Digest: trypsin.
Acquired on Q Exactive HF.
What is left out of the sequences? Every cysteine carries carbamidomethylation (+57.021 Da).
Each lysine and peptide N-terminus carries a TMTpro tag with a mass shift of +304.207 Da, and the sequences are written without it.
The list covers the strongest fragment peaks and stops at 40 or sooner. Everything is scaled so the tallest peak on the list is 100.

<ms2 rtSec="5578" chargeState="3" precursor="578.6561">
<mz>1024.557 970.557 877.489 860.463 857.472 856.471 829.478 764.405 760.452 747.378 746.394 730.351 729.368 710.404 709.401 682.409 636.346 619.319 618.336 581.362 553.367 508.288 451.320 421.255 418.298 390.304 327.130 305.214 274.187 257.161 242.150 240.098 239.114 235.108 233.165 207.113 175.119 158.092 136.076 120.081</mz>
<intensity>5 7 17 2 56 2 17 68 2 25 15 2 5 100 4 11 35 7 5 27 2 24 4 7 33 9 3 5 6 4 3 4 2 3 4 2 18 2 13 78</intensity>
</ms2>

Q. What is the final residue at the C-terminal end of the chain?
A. Arginine, i.e. R.

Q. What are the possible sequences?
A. IYEFIQQSFVR, very high

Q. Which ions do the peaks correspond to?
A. 120.081 -> F immonium, 136.076 -> Y immonium, 158.092 -> y(1)-NH3, 175.119 -> y(1), 207.113 -> int(SF-CO), 235.108 -> int(SF), 242.150 -> int(IQ), 257.161 -> y(2)-NH3, 274.187 -> y(2), 305.214 -> tag ion, 390.304 -> a(1), 418.298 -> b(1), 421.255 -> y(3), 508.288 -> y(4), 553.367 -> a(2), 581.362 -> b(2), 618.336 -> y(5)-H2O, 619.319 -> y(5)-NH3, 636.346 -> y(5), 682.409 -> a(3), 710.404 -> b(3), 746.394 -> y(6)-H2O, 747.378 -> y(6)-NH3, 764.405 -> y(6), 829.478 -> a(4), 857.472 -> b(4), 860.463 -> y(7)-NH3, 877.489 -> y(7), 970.557 -> b(5), 1024.557 -> y(8)

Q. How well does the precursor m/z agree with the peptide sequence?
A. Taking 578.6564 as the calculated m/z, the error equals -0.5 ppm.

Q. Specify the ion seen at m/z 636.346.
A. The peak at m/z 636.346 belongs to y(5), i.e. the last 5 residues (QSFVR), charge 1+.